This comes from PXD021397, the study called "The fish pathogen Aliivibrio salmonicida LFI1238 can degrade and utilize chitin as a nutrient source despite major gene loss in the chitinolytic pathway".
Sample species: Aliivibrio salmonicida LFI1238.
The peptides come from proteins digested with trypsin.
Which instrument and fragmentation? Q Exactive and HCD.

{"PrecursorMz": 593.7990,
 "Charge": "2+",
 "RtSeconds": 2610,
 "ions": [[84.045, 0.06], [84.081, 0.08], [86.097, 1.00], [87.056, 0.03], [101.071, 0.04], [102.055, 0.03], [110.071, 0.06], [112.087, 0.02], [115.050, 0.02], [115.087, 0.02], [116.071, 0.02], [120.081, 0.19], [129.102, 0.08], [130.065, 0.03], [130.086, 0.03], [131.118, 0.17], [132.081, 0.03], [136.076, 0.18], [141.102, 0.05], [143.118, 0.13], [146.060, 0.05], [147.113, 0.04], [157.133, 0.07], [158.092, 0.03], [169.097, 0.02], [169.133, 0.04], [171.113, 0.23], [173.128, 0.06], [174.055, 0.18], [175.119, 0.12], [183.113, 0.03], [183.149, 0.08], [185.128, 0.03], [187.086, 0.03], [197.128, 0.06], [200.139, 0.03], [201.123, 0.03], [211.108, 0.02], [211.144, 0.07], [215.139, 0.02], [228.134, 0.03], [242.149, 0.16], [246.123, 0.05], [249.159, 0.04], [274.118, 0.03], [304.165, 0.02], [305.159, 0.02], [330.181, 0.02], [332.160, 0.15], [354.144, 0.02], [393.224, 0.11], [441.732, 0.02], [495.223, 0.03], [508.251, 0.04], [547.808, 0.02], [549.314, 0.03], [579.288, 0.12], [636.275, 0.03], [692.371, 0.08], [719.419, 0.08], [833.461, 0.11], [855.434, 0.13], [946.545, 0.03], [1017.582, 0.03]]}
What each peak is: y1 (175.12); y3 (393.22); y4 (508.25); y5 (579.29); y6 (692.37); y7 (855.43); b2 (332.16); b3 (495.22); y1-NH3 (158.09); y2-NH3 (305.16); a2 (304.17); int IA-CO (157.13); int IA (185.13); L/I immonium (86.10); R-NH3 immonium (112.09); F immonium (120.08); Y immonium (136.08)
Possible identities:
1. IW(+31.99)YIADAFR - 0.90
Modified residues: dioxidation on W2
Calculated monoisotopic mass: 1185.5819 Da
Mass error: +1.3 ppm
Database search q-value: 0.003
Species: Aliivibrio salmonicida
Observed mass: 1185.583 Da
Residues whose order the peaks leave open: I1-W2, A7-F8